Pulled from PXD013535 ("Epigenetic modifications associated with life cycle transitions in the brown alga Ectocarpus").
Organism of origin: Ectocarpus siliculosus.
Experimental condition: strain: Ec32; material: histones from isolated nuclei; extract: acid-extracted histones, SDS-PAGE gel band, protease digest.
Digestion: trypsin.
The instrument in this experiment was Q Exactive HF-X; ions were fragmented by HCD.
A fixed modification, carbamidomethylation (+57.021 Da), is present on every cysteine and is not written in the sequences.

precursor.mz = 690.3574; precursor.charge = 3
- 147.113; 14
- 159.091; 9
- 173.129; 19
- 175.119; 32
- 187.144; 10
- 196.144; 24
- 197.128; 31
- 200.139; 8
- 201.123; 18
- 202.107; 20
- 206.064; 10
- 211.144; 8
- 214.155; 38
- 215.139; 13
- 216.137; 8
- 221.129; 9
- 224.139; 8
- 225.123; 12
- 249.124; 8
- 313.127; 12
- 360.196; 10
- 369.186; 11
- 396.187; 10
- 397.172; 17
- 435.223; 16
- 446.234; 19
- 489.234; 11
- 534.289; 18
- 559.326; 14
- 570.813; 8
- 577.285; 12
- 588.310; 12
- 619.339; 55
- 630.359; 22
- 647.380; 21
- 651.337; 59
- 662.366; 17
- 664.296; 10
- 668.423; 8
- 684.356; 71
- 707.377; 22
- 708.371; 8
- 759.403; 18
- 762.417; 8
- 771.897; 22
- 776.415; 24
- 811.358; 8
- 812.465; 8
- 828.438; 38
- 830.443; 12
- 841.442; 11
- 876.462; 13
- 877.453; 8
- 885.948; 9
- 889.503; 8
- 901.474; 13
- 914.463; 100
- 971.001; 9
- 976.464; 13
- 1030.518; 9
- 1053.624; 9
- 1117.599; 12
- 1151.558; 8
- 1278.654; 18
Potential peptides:
#1 QIGDLEQRVEAAEALAAER: near certain
Modified residues: none
Precursor mass error: -2.2 ppm
Intensity explained: 44%
Bond coverage: 14 of 18
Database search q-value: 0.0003
Observed mass: 2068.050 Da
Order taken from the database: Q7-V9, A16-E18
Matched peaks:
y1: 175.12
a2: 214.16
b2-H2O: 224.14
b2-NH3: 225.12
b4-H2O: 396.19
b4-NH3: 397.17
y4: 446.23
y5: 559.33
y6: 630.36
precursor-H2O^3+: 684.36
y13^2+: 707.38
y7: 759.40
y14^2+: 771.90
y15^2+: 828.44
y8: 830.44
y16^2+: 885.95
y9: 901.47
y17^2+: 914.46
y18^2+: 971.00
y10: 1030.52
b10-NH3: 1151.56